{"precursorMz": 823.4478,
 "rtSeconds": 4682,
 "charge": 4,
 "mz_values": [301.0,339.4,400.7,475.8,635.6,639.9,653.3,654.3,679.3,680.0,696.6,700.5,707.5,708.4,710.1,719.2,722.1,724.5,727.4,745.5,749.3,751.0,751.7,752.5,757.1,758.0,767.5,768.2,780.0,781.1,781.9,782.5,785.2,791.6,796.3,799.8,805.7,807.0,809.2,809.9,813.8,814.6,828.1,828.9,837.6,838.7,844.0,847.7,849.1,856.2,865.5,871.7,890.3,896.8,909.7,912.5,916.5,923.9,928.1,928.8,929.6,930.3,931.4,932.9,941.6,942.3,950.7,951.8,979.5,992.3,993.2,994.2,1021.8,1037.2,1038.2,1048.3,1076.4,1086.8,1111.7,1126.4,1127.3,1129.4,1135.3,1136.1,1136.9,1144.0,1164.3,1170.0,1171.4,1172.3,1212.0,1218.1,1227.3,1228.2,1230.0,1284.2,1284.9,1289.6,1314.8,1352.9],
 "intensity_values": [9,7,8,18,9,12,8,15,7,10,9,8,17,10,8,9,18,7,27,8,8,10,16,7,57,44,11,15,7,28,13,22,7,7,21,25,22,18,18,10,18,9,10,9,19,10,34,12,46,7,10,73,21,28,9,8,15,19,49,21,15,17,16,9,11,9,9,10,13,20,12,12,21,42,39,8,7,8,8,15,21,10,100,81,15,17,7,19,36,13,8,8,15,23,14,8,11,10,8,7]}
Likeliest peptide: GPVTNAAILLAPVSMLSSDFRPSLPLPHFN(deam)K
Confidence: 45%
Other contenders: GPVTNAAILLAPVSMLSSDFRPSLPLPHFNK picked at isotope +1 (40%)
Ion assignments under the best match:
871.7 → y15++
928.1 → y16++
994.2 → y17++
1135.3 → y20++
1171.4 → y21++
1284.2 → y23++
724.5 → b8
837.6 → b9
950.7 → b10
1021.8 → b11
838.7 → b9 M+1

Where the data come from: Species sampled: Homo sapiens. Peptides were generated by digestion with trypsin. Peptides were fragmented with CID and the spectra were recorded on LTQ Orbitrap Velos. Low-resolution MS/MS; allow 0.5 m/z on fragment masses.